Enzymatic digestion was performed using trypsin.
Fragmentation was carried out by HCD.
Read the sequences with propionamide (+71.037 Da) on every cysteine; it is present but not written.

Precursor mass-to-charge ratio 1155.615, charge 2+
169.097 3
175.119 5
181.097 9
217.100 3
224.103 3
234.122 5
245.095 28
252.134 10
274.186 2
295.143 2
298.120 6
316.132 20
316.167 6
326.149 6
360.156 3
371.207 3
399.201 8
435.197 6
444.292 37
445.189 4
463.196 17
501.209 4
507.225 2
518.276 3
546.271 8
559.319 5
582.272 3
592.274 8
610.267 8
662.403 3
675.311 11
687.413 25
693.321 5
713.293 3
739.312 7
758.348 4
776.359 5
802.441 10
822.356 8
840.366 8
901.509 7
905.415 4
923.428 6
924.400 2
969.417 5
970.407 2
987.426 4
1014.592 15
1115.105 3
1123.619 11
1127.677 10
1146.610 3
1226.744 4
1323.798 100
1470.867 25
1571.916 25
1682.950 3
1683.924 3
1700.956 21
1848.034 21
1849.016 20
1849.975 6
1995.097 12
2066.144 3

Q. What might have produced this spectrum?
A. M(ox)PAFFETFPVILVDKDGIVR
Estimated confidence: 99%

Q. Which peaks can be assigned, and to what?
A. 175.119 y1; 274.186 y2; 444.292 y4; 559.319 y5; 687.413 y6; 802.441 y7; 901.509 y8; 1014.592 y9; 1127.677 y10; 1226.744 y11; 1323.798 y12; 662.403 y12(2+); 1470.867 y13; 1571.916 y14; 1700.956 y15; 1848.034 y16; 1995.097 y17; 2066.144 y18; 245.095 b2; 316.132 b3; 463.196 b4; 610.267 b5; 739.312 b6; 840.366 b7; 987.426 b8; 1682.950 y15-H2O; 1683.924 y15-NH3; 181.097 b2-CH4SO; 252.134 b3-CH4SO; 298.120 b3-H2O; 399.201 b4-CH4SO; 445.189 b4-H2O; 546.271 b5-CH4SO; 675.311 b6-CH4SO; 776.359 b7-CH4SO; 822.356 b7-H2O; 923.428 b8-CH4SO; 969.417 b8-H2O; 217.100 a2; 582.272 a5; 1123.619 p-CH4SO(2+); 1146.610 p-H2O(2+); 169.097 int(PA); 295.143 int(FF); 316.167 int(PAF); 592.274 int(PAFFE); 693.321 int(PAFFET)